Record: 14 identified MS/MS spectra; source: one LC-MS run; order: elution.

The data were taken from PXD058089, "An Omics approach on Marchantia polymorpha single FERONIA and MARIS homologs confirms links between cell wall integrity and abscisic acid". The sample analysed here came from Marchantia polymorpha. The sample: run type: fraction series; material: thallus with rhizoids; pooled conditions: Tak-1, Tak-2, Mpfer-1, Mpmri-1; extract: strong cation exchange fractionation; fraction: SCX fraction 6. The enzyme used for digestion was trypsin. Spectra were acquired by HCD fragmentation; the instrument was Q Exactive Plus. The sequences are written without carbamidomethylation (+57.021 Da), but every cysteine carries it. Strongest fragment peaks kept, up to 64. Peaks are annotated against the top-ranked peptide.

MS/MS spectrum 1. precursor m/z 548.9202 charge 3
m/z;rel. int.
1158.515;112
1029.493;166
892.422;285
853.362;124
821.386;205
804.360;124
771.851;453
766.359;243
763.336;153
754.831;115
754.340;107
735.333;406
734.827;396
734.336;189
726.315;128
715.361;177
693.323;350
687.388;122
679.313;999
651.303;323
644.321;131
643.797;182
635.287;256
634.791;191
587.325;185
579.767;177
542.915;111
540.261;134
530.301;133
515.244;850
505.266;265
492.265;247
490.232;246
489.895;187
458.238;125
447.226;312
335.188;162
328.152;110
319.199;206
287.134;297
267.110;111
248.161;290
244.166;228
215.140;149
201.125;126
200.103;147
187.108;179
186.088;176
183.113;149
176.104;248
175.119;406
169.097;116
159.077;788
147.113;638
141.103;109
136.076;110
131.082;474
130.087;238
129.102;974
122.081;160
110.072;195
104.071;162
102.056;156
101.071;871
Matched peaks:
immonium Q	101.07
immonium E	102.06
immonium H	110.07
y1-H2O	129.10
y1-NH3	130.09
a2	131.08
y1	147.11
b2	159.08
internal-GQ	186.09
internal-QA	200.10
y2	248.16
internal-EH	267.11
b3	287.13
y3	319.20
y5	505.27
y10++	515.24
p-NH3+++	542.92
y11++	579.77
y12-H2O++	634.79
y12-NH3++	635.29
y12++	643.80
y13++	679.31
y7	693.32
b7-H2O	734.34
y14-NH3++	734.83
y14-NH3++ iso1	735.33
y15-NH3++	763.34
y15++	771.85
y8-NH3	804.36
y8	821.39
y9	892.42
y10	1029.49
y11	1158.52
Peptide call: TGQAQEHAQGMGEATK as its M+1 isotope
Estimated confidence: almost certain
Molecular formula: C65H106N22O26S

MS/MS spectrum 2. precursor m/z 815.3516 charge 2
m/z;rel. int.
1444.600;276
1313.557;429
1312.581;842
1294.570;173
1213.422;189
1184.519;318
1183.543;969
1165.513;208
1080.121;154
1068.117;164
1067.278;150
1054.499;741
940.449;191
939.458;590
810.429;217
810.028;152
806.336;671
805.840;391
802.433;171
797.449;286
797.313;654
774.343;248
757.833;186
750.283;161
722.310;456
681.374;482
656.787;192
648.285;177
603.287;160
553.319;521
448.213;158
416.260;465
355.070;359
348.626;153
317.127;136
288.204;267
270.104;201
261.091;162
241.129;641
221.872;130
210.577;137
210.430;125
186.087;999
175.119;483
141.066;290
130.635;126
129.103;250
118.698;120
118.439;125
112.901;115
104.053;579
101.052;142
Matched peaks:
immonium M	104.05
y1	175.12
b3	186.09
internal-ME	261.09
y2	288.20
b4	317.13
y3	416.26
y4	553.32
y10-NH3++	648.29
y10++	656.79
y5	681.37
y11++	722.31
y12++	757.83
p-H2O++	805.84
p-NH3++	806.34
y6	810.43
y7	939.46
y8	1054.50
y9-H2O	1165.51
y9	1183.54
b11	1213.42
y10-H2O	1294.57
y10	1312.58
Peptide call: GGAMEEDEEQHQLR as its M+1 isotope
Estimated confidence: almost certain
Molecular formula: C64H101N21O27S

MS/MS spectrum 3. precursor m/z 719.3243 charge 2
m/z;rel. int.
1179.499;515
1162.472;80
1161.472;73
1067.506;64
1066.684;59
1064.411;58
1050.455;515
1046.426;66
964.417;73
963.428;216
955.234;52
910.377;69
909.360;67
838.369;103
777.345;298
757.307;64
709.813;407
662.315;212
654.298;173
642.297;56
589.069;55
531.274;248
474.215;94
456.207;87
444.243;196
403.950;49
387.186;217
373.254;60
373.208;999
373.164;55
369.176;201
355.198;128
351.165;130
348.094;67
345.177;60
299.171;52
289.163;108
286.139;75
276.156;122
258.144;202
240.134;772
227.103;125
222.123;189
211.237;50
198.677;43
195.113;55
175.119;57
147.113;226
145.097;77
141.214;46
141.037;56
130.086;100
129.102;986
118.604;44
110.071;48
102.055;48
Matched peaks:
a1	102.06
y1-H2O	129.10
y1-NH3	130.09
y1	147.11
internal-PE	227.10
b2-H2O	240.13
b2	258.14
y2	276.16
internal-KES	345.18
y3-H2O	355.20
b3-H2O	369.18
y3	373.21
b3	387.19
y4	444.24
b4-H2O	456.21
b4	474.22
y5	531.27
b5-H2O	642.30
y11++	654.30
y6	662.32
p-H2O++	709.81
b6-H2O	757.31
y7	777.35
y8	963.43
b9-H2O	1046.43
y9	1050.46
b10	1161.47
y10-NH3	1162.47
y10	1179.50
Peptide call: EKESWDMSAPEK as its M+1 isotope
Estimated confidence: almost certain
Molecular formula: C61H93N15O23S

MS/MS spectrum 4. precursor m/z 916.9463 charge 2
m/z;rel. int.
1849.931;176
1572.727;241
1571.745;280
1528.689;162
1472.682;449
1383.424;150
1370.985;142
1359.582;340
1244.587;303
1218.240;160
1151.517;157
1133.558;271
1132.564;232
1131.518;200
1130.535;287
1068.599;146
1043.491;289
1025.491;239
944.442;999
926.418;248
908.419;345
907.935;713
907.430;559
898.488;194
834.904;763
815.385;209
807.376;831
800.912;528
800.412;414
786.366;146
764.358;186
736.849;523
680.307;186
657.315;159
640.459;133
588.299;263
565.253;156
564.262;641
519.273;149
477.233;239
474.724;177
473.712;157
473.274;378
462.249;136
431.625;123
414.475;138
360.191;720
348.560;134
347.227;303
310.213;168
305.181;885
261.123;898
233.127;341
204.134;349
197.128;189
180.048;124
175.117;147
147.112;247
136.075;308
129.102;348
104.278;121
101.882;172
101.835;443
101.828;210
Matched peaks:
y1-H2O	129.10
immonium Y	136.08
y1	147.11
internal-PV	197.13
y2	204.13
a2	233.13
b2	261.12
y3	305.18
internal-PVI	310.21
b3	360.19
b4	473.27
y5	477.23
y6	564.26
b5	588.30
y14++	680.31
y15++	736.85
b15++	764.36
y9	807.38
y17++	834.90
p-H2O++	907.43
p-NH3++	907.94
y10-H2O	926.42
y10	944.44
b9	1025.49
y11	1043.49
y12	1130.54
y13	1244.59
y15	1472.68
y16	1571.75
Peptide call: YPVIDNSVHGSVSGDTGK as its M+1 isotope
Estimated confidence: almost certain
Molecular formula: C78H122N22O29

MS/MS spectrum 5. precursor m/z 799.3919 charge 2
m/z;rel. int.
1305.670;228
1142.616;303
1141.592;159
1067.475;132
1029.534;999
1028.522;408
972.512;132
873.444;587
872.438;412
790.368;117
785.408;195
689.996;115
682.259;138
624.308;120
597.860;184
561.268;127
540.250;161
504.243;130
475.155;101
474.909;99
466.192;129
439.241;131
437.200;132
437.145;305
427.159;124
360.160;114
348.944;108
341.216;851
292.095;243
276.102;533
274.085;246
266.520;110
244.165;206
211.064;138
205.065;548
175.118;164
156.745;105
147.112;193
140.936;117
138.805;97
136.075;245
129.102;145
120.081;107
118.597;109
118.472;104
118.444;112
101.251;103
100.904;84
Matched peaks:
y1-H2O	129.10
immonium Y	136.08
y1	147.11
b2	205.07
y2	244.17
b3-H2O	274.09
b3	292.10
y3	341.22
b4-H2O	437.15
b5-CH4SO	504.24
b6-CH4SO	561.27
y8	785.41
y9	872.44
y9 iso1	873.44
y11	1028.52
y11 iso1	1029.53
Peptide call: M(ox)GSYLGVSAASTNPPK as its M+2 isotope
Estimated confidence: almost certain
Molecular formula: C68H110N18O24S

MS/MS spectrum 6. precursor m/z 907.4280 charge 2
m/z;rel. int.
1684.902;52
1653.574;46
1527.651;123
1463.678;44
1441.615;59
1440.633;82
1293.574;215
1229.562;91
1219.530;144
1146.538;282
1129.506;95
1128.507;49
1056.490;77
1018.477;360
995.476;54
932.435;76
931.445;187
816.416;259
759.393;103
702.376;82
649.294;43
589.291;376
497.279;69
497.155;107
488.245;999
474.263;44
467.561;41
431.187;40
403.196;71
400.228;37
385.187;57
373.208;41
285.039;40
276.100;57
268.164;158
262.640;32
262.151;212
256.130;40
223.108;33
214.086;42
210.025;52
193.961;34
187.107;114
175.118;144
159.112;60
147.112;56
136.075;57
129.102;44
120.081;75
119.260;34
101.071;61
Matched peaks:
immonium Q	101.07
immonium F	120.08
a2	159.11
y1	175.12
b2	187.11
y2	262.15
b3-H2O	268.16
internal-M(ox)Q	276.10
b4	373.21
y4	488.25
y5	589.29
b6-H2O	649.29
y6	702.38
y7	759.39
y8	816.42
y9	931.45
y10	1018.48
y11-H2O	1128.51
y11-NH3	1129.51
y11	1146.54
y12	1293.57
y13	1440.63
y14-CH4SO	1463.68
y14	1527.65
Peptide call: VSVSFM(ox)QSDGGLTPESR as its M+1 isotope
Estimated confidence: almost certain
Molecular formula: C75H121N21O29S

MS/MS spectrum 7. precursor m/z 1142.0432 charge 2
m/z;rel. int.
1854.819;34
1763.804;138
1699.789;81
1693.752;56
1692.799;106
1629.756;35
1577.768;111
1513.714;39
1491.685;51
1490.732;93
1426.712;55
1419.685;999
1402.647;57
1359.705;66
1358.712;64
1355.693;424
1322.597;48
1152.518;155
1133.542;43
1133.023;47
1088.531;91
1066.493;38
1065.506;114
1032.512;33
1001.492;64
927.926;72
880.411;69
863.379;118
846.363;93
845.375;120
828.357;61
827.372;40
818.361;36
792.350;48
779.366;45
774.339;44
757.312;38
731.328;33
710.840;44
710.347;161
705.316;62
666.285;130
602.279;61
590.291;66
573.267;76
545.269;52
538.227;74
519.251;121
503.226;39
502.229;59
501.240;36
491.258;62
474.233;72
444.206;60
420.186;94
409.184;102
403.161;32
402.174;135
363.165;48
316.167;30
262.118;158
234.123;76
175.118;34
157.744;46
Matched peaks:
y1	175.12
a2	234.12
b2	262.12
b3	363.17
b4-H2O	402.17
b4-NH3	403.16
y3	409.18
b4	420.19
a5	491.26
b5-H2O	501.24
b5-NH3	502.23
b5	519.25
y4	538.23
b6-NH3	573.27
b6	590.29
y5	666.29
b7	705.32
y13++	710.35
b8-H2O	774.34
y6	779.37
b8	792.35
b9-H2O	845.38
b9-NH3	846.36
b9	863.38
y7	880.41
y9-CH4SO	1001.49
y9	1065.51
y10-CH4SO	1088.53
p-NH3++	1133.02
y10	1152.52
y13-CH4SO	1355.69
b15	1402.65
y13	1419.69
y14	1490.73
y15	1577.77
y16	1692.80
y17	1763.80
Peptide call: NFTGVADSAPGLSGQTIQESM(ox)R as its M+1 isotope
Estimated confidence: almost certain
Molecular formula: C94H152N28O36S

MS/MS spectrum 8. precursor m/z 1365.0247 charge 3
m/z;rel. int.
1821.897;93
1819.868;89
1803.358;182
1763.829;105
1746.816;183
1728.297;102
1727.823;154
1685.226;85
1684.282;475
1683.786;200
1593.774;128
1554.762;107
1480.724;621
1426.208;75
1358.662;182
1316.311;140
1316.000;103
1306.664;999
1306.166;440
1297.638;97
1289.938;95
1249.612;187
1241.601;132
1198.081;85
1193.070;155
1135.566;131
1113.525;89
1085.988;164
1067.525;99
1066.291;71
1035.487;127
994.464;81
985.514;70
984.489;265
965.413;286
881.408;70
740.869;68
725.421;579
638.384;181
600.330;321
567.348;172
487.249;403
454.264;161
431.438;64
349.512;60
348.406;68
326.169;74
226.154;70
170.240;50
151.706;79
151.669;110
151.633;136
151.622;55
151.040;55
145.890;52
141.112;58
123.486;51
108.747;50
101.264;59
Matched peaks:
b2	226.15
internal-PEV	326.17
b4	454.26
y4	487.25
b5	567.35
y5	600.33
b6	638.38
b7	725.42
y14++	740.87
y9	984.49
y10	1113.53
b21++	1135.57
b22++	1193.07
y11	1241.60
b23++	1249.61
b24-NH3++	1297.64
b24++	1306.17
b24++ iso1	1306.66
p-NH3+++	1358.66
y14	1480.72
b30-H2O++	1593.77
y17	1821.90
Peptide call: KPEVIASPPTPAEQHDEKDTVDILPAAQEPTADLPQDK as its M+2 isotope
Estimated confidence: highly likely
Molecular formula: C178H284N46O64

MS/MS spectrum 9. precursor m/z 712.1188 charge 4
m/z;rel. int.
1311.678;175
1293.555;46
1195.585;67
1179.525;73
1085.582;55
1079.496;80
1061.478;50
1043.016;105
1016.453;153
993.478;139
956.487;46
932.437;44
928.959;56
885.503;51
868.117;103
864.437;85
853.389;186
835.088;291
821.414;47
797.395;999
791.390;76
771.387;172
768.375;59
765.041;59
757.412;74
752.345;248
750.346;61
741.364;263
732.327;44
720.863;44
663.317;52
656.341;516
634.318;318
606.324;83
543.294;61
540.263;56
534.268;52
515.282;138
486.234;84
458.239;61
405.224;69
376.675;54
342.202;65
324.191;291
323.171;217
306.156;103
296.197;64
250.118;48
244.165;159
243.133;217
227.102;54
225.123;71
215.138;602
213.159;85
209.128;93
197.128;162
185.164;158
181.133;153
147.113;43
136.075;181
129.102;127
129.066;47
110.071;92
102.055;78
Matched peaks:
a1	102.06
immonium H	110.07
y1-H2O	129.10
y1	147.11
internal-IV-CO	185.16
internal-IV	213.16
a2	215.14
b2-H2O	225.12
internal-EP	227.10
b2	243.13
y2	244.17
internal-PAH	306.16
b3-H2O	324.19
b3	342.20
internal-PAHV	405.22
y5	515.28
internal-PAHVE	534.27
y10++	543.29
y12++	656.34
y13++	720.86
y20+++	741.36
y7	757.41
y21+++	765.04
y14++	771.39
y22+++	797.40
y23+++	835.09
y16++	864.44
y24+++	868.12
y8	885.50
y17++	928.96
y18++	993.48
y19++	1043.02
y10	1085.58
y22++	1195.59
y12	1311.68
Peptide call: EIVLPAHVEESVTEPEAEKELPSSPK as its M+1 isotope
Estimated confidence: almost certain
Molecular formula: C125H202N30O45

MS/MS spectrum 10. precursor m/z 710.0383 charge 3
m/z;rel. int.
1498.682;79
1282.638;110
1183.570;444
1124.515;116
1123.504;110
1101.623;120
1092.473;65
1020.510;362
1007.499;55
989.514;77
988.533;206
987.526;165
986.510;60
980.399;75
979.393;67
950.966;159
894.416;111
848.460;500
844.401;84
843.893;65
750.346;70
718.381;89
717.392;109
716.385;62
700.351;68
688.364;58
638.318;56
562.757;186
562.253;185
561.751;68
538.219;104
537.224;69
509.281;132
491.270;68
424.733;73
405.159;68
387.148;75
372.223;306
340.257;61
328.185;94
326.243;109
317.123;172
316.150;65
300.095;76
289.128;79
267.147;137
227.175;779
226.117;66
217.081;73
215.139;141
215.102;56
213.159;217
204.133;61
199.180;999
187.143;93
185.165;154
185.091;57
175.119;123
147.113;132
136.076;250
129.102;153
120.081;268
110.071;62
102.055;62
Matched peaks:
immonium E	102.06
immonium H	110.07
y1-H2O	129.10
immonium Y	136.08
y1	147.11
internal-LT-CO	187.14
a2	199.18
internal-LT	215.14
internal-SE	217.08
internal-PQ	226.12
b2	227.18
internal-SEV	316.15
b3	340.26
y3	372.22
internal-STSE	405.16
y7++	424.73
y4-H2O	491.27
y4	509.28
y5	638.32
y15++	843.89
y15++ iso1	844.40
y7	848.46
y16++	894.42
y17++	950.97
y18++	1007.50
y9	1020.51
y10	1183.57
y11	1282.64
Peptide call: ILLTSTSEVYGDPLEHPQK as its M+1 isotope
Estimated confidence: almost certain
Molecular formula: C95H151N23O32

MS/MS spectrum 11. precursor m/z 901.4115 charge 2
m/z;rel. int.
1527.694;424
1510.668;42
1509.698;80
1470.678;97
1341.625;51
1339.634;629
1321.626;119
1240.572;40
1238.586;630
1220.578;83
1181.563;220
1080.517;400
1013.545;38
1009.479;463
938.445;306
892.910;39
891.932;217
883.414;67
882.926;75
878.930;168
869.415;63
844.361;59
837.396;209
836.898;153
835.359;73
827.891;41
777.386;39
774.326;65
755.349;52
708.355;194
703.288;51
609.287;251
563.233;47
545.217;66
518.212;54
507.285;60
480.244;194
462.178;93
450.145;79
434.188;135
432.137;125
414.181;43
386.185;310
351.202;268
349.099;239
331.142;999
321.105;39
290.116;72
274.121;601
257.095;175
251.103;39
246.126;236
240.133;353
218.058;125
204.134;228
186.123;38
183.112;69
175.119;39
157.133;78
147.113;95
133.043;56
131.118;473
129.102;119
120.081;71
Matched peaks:
immonium F	120.08
y1-H2O	129.10
immonium C(cam)	133.04
y1	147.11
y2-H2O	186.12
y2	204.13
internal-CG	218.06
a2	246.13
b2	274.12
internal-GMT	290.12
b3	331.14
internal-CGM	349.10
y3	351.20
a4	434.19
internal-CGMT	450.15
b4	462.18
y4	480.24
b5-H2O	545.22
b5	563.23
y5	609.29
b7-H2O	703.29
y6	708.36
y15-H2O++	755.35
b8-H2O	774.33
y16-H2O++	835.36
y7	837.40
y16++	844.36
y8	938.45
y9	1009.48
y10	1080.52
y11	1181.56
y12-H2O	1220.58
y12	1238.59
y13-H2O	1321.63
y13	1339.63
y14	1470.68
y15-H2O	1509.70
y15-NH3	1510.67
y15	1527.69
Peptide call: LCGMTGTAATEVEEFGK as its M+1 isotope
Estimated confidence: almost certain
Molecular formula: C75H121N19O28S2

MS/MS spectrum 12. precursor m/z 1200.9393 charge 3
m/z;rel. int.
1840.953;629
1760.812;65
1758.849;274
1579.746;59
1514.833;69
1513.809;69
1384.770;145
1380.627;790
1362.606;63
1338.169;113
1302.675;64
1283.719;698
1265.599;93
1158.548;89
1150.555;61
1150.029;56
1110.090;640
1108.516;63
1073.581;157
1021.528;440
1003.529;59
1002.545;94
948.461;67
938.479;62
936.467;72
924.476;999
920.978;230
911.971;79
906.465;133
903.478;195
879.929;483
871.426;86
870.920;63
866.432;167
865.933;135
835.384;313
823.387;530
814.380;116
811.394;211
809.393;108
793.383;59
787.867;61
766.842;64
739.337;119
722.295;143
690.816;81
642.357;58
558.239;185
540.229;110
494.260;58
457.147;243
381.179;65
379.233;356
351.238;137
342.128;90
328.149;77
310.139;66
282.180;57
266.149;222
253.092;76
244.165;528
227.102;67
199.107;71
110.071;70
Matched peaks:
immonium H	110.07
internal-PT	199.11
internal-PE	227.10
y2	244.17
b2	253.09
internal-PPA	266.15
internal-PAI	282.18
internal-DPP	310.14
internal-PTE	328.15
internal-PED	342.13
internal-PPAI	379.23
internal-DPPA	381.18
internal-PTEET	558.24
y12++	642.36
b12++	690.82
b13++	739.34
b14++	787.87
b7-H2O	793.38
b7	811.39
b15-H2O++	814.38
b15++	823.39
b16-H2O++	870.92
b16-H2O++ iso1	871.43
b16++	879.93
y8	903.48
b8-H2O	906.47
y17-H2O++	911.97
y17++	920.98
b8	924.48
y9	1002.55
b9	1021.53
y10	1073.58
y21++	1110.09
b21-NH3++	1150.03
b21++	1158.55
b11	1265.60
y12	1283.72
y25++	1338.17
b12-H2O	1362.61
b12	1380.63
y13	1384.77
y14	1513.81
b16	1758.85
y17	1840.95
Peptide call: HDKETSLLPEDDPPAIPTEETPIAVTQETSIPK as its M+2 isotope
Estimated confidence: almost certain
Molecular formula: C157H252N38O58

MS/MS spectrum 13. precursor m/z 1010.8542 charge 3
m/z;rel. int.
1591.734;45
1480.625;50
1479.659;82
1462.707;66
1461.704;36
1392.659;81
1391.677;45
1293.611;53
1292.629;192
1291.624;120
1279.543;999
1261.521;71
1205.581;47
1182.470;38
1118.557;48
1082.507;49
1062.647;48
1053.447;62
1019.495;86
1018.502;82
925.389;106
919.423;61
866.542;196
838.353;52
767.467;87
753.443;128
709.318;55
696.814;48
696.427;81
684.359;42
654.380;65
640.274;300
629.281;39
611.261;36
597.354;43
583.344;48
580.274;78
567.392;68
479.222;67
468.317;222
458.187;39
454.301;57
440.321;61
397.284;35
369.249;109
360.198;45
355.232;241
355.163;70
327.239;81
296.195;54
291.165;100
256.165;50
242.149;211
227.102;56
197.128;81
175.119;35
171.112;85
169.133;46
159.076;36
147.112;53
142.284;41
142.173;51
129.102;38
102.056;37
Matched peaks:
immonium E	102.06
y1-H2O	129.10
y1	147.11
internal-TG	159.08
internal-PV-CO	169.13
b2	171.11
internal-PV	197.13
internal-PE	227.10
b3	242.15
internal-AAL	256.17
y3	291.17
internal-PVV	296.20
a4	327.24
y7++	355.16
b4	355.23
internal-AALI	369.25
a5	440.32
b5	468.32
y5	479.22
y6	580.27
y12++	640.27
b7	696.43
y13++	696.81
y7	709.32
b8	753.44
y8	838.35
y9	925.39
y10	1053.45
b11	1062.65
y12-H2O	1261.52
y12	1279.54
y14	1479.66
Peptide call: VAALIVEGLPVVTGTESLPEQSEETGMGSK as its M+2 isotope
Estimated confidence: almost certain
Molecular formula: C130H218N32O48S

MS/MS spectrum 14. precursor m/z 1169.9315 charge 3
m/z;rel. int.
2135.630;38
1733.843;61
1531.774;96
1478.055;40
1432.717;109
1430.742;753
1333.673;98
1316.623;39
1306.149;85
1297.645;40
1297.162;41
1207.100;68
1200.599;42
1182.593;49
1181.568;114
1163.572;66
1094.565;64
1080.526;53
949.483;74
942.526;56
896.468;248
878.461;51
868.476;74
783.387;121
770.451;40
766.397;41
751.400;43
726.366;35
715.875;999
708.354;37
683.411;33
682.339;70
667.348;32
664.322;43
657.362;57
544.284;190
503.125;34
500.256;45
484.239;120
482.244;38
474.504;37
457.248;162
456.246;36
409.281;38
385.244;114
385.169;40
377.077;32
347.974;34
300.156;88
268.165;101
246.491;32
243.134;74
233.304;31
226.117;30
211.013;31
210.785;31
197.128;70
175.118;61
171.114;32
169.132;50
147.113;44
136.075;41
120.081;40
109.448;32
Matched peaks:
immonium Y	136.08
internal-VP-CO	169.13
internal-GI	171.11
y1	175.12
internal-VP	197.13
internal-PQ	226.12
b2	243.13
internal-GIP	268.17
b3	300.16
internal-PESA	385.17
internal-ALLS	385.24
y4	457.25
internal-PESAV	484.24
y5	544.28
y6	657.36
y12++	667.35
b7-H2O	708.35
y13++	715.88
b7	726.37
y14++	766.40
y7	770.45
a9	868.48
b9-H2O	878.46
b9	896.47
y9	942.53
b11	1094.57
y23++	1207.10
y25-H2O++	1297.16
y25-NH3++	1297.65
y25++	1306.15
y12	1333.67
y13	1430.74
y14	1531.77
y16	1733.84
Peptide call: LEGIPESAVPTPSPTTPVAMTPPMYTALLSPQGR as its M+1 isotope
Estimated confidence: highly likely
Molecular formula: C156H252N38O49S2